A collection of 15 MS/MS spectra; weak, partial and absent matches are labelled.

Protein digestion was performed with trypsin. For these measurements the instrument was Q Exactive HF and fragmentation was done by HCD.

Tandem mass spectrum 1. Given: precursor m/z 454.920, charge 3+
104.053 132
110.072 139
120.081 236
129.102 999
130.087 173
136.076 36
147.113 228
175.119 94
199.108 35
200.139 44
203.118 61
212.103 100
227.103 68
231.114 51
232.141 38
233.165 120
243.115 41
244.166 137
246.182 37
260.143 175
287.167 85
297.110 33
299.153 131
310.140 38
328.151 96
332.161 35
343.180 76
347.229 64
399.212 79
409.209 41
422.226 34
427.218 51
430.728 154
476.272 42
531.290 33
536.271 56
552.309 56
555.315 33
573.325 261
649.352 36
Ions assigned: y1 +K at 147.11; y2 +V at 246.18; y3 +T at 347.23; y4 +E at 476.27; y5 +P at 573.33; y5^2+ at 287.17; y10^2+ at 552.31; b2 +MK at 260.14; b3 +T(-h2o) at 343.18; y1-H2O at 129.10; y1-NH3 at 130.09; y5-H2O at 555.32; b2-NH3 at 243.12; PET-H2O internal at 310.14; PET internal at 328.15; T(-h2o)FT internal at 332.16; PETV internal at 427.22; imm M at 104.05; imm F at 120.08
Candidates, best first:
1. MKT(-h2o)FTAKPETVK (confidence 50%)
2. MKTFT(-h2o)AKPETVK (confidence 40%)

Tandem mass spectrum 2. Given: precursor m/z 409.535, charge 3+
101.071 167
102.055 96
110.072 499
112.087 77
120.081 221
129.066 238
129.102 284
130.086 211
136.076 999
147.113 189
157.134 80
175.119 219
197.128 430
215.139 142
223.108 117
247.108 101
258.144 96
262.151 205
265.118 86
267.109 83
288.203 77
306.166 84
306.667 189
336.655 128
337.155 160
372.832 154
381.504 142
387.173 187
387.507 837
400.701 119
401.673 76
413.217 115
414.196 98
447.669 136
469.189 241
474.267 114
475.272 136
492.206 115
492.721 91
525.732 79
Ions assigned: -
Candidates, best first: no reliable match

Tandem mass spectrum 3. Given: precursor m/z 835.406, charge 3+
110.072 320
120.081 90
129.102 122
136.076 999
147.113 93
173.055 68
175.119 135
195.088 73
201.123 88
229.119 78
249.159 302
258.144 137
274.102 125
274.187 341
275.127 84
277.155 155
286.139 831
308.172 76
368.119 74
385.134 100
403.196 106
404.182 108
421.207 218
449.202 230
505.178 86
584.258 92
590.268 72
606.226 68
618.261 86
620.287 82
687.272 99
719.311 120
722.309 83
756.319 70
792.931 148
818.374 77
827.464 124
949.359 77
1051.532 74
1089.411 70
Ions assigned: y1 +K at 147.11; b2 +GD at 173.06; b3 +L at 286.14; b4 +Y at 449.20; b10^2+ at 584.26; y1-H2O at 129.10; a3 at 258.14; a4 at 421.21; TV internal at 201.12; DL internal at 229.12; LY-CO internal at 249.16; HH internal at 275.13; LY internal at 277.16; DDH internal at 368.12; DDHH internal at 505.18; imm H at 110.07; imm Y at 136.08
Candidates, best first:
1. GDLYIDDHHTVEDTGLALGEALK and a sodium ion in place of a proton (+21.982 Da), position not fixed by the fragments (confidence 40%)

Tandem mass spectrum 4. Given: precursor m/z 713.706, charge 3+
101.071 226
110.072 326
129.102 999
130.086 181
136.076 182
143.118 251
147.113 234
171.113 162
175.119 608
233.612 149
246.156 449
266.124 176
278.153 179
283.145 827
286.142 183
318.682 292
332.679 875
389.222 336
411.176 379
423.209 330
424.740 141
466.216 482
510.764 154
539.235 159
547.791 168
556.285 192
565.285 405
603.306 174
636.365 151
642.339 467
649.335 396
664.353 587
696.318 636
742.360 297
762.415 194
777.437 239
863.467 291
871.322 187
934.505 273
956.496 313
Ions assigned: y1 +K at 147.11; y2 +M at 278.15; y6 at 649.34; y7 +L at 762.42; y8 +T at 863.47; y9 +A at 934.51; b4 at 466.22; b4^2+ at 233.61; b5 +V at 565.29; b5^2+ at 283.15; b6 +V at 664.35; b6^2+ at 332.68; b7 +I at 777.44; b7^2+ at 389.22; b8^2+ +A at 424.74; b10^2+ +GD at 510.76; b12^2+ +GQ at 603.31; y1-H2O at 129.10; y1-NH3 at 130.09; LG-CO internal at 143.12; LG internal at 171.11; imm Q at 101.07; imm H at 110.07
Candidates, best first:
1. RN(deam)GHVVIAGDGQATLGNTVMK (confidence 90%)

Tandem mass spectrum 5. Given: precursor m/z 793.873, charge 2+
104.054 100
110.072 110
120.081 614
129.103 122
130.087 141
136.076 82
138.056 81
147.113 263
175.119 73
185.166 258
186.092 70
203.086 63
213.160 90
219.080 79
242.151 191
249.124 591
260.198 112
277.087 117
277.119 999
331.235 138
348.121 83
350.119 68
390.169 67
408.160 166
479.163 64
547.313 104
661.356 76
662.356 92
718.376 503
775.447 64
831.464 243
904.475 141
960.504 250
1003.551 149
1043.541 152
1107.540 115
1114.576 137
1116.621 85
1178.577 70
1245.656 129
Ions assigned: y1 +K at 147.11; y2 +I at 260.20; y3 +A at 331.24; y5 +SE at 547.31; y6 +N at 661.36; y7 +G at 718.38; y8 +L at 831.46; y9 +E at 960.50; y10 +M(ox) at 1107.54; y11 +A at 1178.58; b2 +FE at 277.12; b3 +M at 408.16; y1-H2O at 129.10; y1-NH3 at 130.09; y10-CH4SO at 1043.54; y11-CH4SO at 1114.58; a2 at 249.12; MA internal at 203.09; AM(ox) internal at 219.08; M(ox)E internal at 277.09; AM(ox)E internal at 348.12; MAM(ox) internal at 350.12; M(ox)EL internal at 390.17; EMAM(ox) internal at 479.16; imm M at 104.05; imm F at 120.08; y6 isotope at 662.36
Candidates, best first:
1. FEMAM(ox)ELGNSEAIK as its M+1 isotope (confidence 99%)

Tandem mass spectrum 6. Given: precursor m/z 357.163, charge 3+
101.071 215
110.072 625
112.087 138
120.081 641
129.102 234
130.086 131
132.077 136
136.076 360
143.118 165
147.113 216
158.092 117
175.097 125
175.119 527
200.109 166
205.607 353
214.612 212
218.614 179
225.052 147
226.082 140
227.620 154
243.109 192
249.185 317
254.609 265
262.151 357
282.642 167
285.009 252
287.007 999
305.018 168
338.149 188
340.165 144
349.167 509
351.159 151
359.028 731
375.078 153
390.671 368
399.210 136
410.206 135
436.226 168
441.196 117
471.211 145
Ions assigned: y1 +R at 175.12; y2 +S at 262.15; y3 +H at 399.21; y3^2+ at 200.11; y7^2+ at 471.21; y1-NH3 at 158.09; a2 at 101.07; precursor-H2O^3+ at 351.16; imm H at 110.07; imm R-NH3 at 112.09; imm Y at 136.08
Candidates, best first:
1. GALLDYHSR, carrying a calcium ion in place of two protons (+37.947 Da) at an undetermined site (confidence 90%)

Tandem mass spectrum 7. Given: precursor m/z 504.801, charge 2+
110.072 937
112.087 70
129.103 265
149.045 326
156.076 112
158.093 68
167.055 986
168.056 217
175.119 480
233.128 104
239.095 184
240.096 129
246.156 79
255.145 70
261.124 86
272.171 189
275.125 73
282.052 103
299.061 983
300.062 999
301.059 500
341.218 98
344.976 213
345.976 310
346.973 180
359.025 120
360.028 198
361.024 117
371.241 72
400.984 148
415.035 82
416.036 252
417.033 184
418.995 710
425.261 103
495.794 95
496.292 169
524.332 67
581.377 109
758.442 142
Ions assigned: y1 +R at 175.12; y3 +PV at 371.24; y5 +PL at 581.38; y1-NH3 at 158.09; precursor-H2O^2+ at 495.79; precursor-NH3^2+ at 496.29; imm R-NH3 at 112.09
Candidates, best first:
1. PSSRPLPVR (confidence 60%)

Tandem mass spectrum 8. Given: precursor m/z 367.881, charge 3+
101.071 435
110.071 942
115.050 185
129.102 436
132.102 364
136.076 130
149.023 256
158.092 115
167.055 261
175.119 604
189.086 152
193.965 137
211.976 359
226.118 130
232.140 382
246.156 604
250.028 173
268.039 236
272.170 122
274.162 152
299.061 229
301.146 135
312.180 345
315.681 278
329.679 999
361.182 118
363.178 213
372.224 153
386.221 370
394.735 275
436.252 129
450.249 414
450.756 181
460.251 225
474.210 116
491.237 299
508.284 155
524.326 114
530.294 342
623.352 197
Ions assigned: y1 +L at 132.10; b4 at 530.29; b5^2+ +Q at 329.68; b6^2+ +L at 386.22; b7^2+ +Q at 450.25; imm Q at 101.07; imm H at 110.07
Candidates, best first:
1. VRHHQLQAL (confidence 99%)

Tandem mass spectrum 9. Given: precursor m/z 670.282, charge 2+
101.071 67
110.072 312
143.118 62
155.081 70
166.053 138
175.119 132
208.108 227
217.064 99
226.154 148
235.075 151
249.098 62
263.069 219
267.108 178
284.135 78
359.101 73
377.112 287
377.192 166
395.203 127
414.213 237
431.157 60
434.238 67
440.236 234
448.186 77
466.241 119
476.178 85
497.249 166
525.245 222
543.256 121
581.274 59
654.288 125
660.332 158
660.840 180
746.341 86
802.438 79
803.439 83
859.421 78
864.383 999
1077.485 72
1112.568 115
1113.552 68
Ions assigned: y1 +R at 175.12; y3 +QY at 466.24; y4 +D at 581.27; y7 +PGE at 864.38; y9 +NV at 1077.49; b2 +N(deam)M(ox) at 263.07; b3 +N at 377.11; b4 +V at 476.18; b3-H2O at 359.10; a2 at 235.08; a4 at 448.19; imm Q at 101.07
Candidates, best first:
1. N(deam)M(ox)NVPGEDQYR (confidence 99%)

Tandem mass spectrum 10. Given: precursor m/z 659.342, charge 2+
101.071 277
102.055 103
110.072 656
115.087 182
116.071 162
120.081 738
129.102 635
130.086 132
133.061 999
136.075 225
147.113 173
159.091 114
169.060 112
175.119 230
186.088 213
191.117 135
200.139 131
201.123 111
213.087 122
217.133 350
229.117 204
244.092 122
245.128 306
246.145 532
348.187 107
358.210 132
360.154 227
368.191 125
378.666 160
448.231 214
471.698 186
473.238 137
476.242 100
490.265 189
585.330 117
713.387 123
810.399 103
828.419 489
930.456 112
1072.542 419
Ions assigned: y1 +N at 133.06; y2 +L at 246.15; y4 +PF at 490.27; b2 +AK at 200.14; b6 at 585.33; b7 +Q at 713.39; b8 +D at 828.42; b10 +PF at 1072.54; y2-NH3 at 229.12; y4-NH3 at 473.24; b4-NH3 at 368.19; b8-H2O at 810.40; GQ internal at 186.09; SL internal at 201.12; DP internal at 213.09; PF-CO internal at 217.13; QD internal at 244.09; PF internal at 245.13; PFL internal at 358.21; DPF internal at 360.15; imm Q at 101.07; imm F at 120.08
Candidates, best first:
1. AKGQSLQDPFLN (confidence 98%)

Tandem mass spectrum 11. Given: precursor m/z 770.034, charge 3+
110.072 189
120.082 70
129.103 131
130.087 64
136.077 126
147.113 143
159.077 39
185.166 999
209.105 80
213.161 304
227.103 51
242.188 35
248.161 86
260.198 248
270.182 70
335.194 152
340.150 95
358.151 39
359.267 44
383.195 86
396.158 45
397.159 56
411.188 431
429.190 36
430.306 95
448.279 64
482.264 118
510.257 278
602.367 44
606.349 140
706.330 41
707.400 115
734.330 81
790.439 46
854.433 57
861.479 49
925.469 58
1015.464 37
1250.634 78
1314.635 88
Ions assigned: y6 at 706.33; y7^2+ +D at 411.19; imm H at 110.07
Candidates, best first:
1. GSDNLLMINAHIAHDC(cam)TVGNR (confidence 50%)

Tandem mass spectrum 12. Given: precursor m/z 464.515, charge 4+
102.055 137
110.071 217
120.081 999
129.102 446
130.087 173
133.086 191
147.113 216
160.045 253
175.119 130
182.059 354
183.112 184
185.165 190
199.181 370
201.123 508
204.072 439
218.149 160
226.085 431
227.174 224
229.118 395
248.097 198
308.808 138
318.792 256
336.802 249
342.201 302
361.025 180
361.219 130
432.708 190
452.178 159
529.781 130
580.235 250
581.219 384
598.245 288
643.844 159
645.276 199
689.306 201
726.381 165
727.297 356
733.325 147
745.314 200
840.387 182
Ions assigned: y1 +K at 147.11; y2 +A at 218.15; y6 at 726.38; y9^2+ +GFK at 529.78; y11^2+ +VE at 643.84; b2 +LD at 229.12; b3 +L at 342.20; y1-H2O at 129.10; y1-NH3 at 130.09; a2 at 201.12; imm E at 102.06; imm H at 110.07; imm F at 120.08
Candidates, best first:
1. LDLILVEGFKHEEIAK as its M+1 isotope (confidence 90%)

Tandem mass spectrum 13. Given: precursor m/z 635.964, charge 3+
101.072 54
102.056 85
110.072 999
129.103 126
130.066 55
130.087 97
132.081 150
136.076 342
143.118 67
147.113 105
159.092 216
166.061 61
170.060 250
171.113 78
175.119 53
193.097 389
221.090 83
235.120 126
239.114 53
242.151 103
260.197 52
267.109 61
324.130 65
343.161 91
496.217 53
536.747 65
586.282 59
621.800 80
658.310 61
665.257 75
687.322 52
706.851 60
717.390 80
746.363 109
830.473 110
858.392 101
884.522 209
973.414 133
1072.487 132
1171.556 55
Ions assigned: y1 +R at 175.12; y5 at 658.31; y7 +AE at 858.39; y8 +D at 973.41; y9 +V at 1072.49; y9^2+ at 536.75; y10 +V at 1171.56; y10^2+ at 586.28; y11^2+ +A at 621.80; y13^2+ +GL at 706.85; b2 +GY at 221.09; a2 at 193.10; GL-CO internal at 143.12; GL internal at 171.11; AGL internal at 242.15; imm E at 102.06; imm H at 110.07; imm Y at 136.08
Candidates, best first:
1. GYDSAGLAVVDAEGH(cam)MTR (confidence 70%)

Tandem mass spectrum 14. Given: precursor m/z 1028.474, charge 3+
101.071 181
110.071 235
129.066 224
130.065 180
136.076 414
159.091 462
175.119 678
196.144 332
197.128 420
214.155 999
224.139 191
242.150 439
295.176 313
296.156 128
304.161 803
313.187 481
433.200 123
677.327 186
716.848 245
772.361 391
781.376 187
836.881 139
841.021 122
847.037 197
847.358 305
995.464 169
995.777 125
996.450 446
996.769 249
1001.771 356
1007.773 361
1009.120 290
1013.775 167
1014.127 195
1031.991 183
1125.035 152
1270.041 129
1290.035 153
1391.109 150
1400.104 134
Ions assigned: y1 +R at 175.12; y2 +E at 304.16; y3 +E at 433.20; y5 +MI at 677.33; y11^2+ at 716.85; b2 +QI at 242.15; b3 +A at 313.19; y12-H2O^2+ at 772.36; y20-H2O^2+ at 1270.04; b2-H2O at 224.14; b3-H2O at 295.18; a1 at 101.07; a2 at 214.16; GA internal at 129.07; imm W at 159.09
Candidates, best first:
1. QIALTEQGAQW(ox)LEENREQVEMIEER and a calcium ion in place of two protons (+37.947 Da), position not fixed by the fragments (confidence 40%)

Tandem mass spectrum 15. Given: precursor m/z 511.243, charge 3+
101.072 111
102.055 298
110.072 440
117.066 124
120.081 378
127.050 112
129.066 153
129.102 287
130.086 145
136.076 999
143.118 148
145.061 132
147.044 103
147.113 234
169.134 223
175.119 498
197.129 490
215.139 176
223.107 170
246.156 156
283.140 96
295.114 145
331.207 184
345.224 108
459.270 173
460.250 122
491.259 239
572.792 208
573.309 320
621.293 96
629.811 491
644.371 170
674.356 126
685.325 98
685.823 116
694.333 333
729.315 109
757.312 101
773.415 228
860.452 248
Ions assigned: -
Candidates, best first: not identified